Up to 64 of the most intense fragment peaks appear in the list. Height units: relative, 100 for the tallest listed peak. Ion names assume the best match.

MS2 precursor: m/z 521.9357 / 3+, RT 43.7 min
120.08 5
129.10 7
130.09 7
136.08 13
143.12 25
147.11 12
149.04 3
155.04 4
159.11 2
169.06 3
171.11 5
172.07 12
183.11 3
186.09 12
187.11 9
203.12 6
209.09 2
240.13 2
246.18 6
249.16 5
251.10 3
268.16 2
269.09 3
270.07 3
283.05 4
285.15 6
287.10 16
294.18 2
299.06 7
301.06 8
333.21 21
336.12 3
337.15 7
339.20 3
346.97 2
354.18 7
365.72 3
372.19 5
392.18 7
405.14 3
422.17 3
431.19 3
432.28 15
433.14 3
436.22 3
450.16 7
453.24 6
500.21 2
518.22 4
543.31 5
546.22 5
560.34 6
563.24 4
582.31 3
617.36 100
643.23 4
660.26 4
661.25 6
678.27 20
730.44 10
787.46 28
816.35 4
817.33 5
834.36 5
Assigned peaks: 147.11 y1, 246.18 y2, 333.21 y3, 432.28 y4, 560.34 y5, 617.36 y6, 730.44 y7, 365.72 y7²⁺, 787.46 y8, 172.07 b2, 287.10 b3, 450.16 b4, 563.24 b5, 678.27 b6, 834.36 b8, 129.10 y1-H2O, 130.09 y1-NH3, 543.31 y5-NH3, 155.04 b2-NH3, 269.09 b3-H2O, 270.07 b3-NH3, 433.14 b4-NH3, 546.22 b5-NH3, 660.26 b6-H2O, 661.25 b6-NH3, 816.35 b8-H2O, 817.33 b8-NH3, 422.17 a4, 143.12 internal-GI-CO, 159.11 internal-VS-CO, 171.11 internal-GI, 186.09 internal-GQ, 187.11 internal-VS, 285.15 internal-GQV, 336.12 internal-GDY, 372.19 internal-GQVS, 392.18 internal-DYL, 136.08 imm. Y
Putative peptide: NGDYLDVGIGQVSVK (99%)
Elemental formula: C68H110N18O24
Monoisotopic mass: 1562.7940 Da
Precursor error: -5.6 ppm
Explained intensity: 80%
Backbone bonds with an ion: 13 of 14
Protein match: Triacylglycerol hydrolase DDHD2 (DDHD2, O94830)
Protein positions: 477-491
Measured neutral mass: 1562.785 Da
Residues the ladder does not order: N1-G2

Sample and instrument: Sample species: Homo sapiens. Digestion of the proteins employed trypsin. Fragmentation | HCD.